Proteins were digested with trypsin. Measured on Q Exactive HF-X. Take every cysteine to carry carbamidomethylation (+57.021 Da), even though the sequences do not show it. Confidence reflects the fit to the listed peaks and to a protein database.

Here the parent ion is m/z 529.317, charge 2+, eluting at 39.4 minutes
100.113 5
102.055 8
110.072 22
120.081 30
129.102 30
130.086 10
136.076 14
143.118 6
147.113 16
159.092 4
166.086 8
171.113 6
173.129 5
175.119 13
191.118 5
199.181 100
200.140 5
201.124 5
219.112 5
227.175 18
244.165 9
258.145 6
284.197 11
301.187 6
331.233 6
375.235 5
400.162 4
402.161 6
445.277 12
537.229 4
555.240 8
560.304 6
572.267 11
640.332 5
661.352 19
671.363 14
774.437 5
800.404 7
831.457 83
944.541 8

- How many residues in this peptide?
  It contains 10 residues.

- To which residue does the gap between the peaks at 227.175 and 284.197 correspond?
  It works out to 57.022, which fits glycine (G) (residue mass 57.021).

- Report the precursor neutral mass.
  First m/z − 1.00728, then × 2: 1056.619 Da.

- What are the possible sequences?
  LIGLTDNALK, 0.99

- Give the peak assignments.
  147.113 = y1 +K, 331.233 = y3 +AL, 445.277 = y4 +N, 560.304 = y5 +D, 661.352 = y6 +T, 774.437 = y7 +L, 831.457 = y8 +G, 944.541 = y9 +I, 227.175 = b2 +LI, 284.197 = b3 +G, 129.102 = y1-H2O, 130.086 = y1-NH3, 199.181 = a2, 143.118 = internal IG-CO, 171.113 = internal IG, 402.161 = internal TDNA

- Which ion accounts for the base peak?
  Peak m/z 199.181 -> a2: the first 2 residues (LI), charge 1+, minus CO.

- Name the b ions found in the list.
  b2 and b3.

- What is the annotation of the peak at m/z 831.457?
  The annotation at m/z 831.457 is y8, which stands for the last 8 residues (GLTDNALK), charge 1+.

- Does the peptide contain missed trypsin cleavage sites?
  No.